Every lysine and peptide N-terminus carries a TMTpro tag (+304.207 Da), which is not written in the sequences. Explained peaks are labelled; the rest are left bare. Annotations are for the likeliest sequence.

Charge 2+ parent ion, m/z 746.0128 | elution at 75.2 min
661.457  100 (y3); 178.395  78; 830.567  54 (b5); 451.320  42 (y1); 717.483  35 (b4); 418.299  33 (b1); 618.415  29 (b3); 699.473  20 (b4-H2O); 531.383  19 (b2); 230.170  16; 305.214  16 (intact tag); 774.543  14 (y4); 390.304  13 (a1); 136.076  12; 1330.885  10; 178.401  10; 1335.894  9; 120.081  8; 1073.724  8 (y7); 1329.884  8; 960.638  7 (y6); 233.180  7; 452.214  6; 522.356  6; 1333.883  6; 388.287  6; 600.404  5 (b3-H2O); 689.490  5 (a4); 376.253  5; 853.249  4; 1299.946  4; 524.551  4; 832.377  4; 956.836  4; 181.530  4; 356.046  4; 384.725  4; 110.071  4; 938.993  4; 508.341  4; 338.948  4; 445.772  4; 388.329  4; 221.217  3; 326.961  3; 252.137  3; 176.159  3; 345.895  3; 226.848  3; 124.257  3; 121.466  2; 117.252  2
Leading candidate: LLSVIPLK
Posterior probability: 99%
Molecular formula: C59[13C]14H129N11[15N]4O16
From protein: Exosome complex component RRP4 (RRP4, P38792)
Location: 94-101
Residues whose order the peaks leave open: P6-L7

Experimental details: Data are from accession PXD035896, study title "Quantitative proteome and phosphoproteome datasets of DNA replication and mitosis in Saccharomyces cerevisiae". This one is from Saccharomyces cerevisiae. Proteins were proteolysed with trypsin. Fragmentation method: HCD.